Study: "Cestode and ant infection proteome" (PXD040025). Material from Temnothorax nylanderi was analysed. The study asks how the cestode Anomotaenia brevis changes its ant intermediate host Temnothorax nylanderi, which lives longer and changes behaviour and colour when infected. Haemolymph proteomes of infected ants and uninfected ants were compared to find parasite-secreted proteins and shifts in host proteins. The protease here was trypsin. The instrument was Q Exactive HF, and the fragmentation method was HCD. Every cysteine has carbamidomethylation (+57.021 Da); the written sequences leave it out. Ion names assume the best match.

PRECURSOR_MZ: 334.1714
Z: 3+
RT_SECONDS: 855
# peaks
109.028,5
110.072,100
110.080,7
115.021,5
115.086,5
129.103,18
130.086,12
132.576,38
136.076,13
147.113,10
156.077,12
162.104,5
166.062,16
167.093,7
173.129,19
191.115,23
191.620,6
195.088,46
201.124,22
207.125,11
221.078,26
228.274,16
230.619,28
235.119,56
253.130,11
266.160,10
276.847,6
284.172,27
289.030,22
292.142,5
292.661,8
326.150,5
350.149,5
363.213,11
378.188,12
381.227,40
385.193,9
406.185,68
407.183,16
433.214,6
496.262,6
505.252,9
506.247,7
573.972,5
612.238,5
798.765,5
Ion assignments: y1 +K 147.11; y2 +H 284.17; y3 +P 381.23; y3^2 191.12; b2 +HG 195.09; b3 +P 292.14; b4 +N 406.19; b5 +V 505.25; b5^2 253.13; y1-18 129.10; y1-17 130.09; y2-18 266.16; y3-18 363.21; a2 167.09; a4 378.19; internal PH-28 207.13; internal PH 235.12; imm H 110.07
Suggested sequence: HGPNVDPHK (very strong, 99%)
Elemental formula: C43H65N15O13; Calculated monoisotopic mass: 999.4886 Da; Precursor error: +3.7 ppm; Backbone bonds with an ion: 7 of 8; Observed mass: 999.492 Da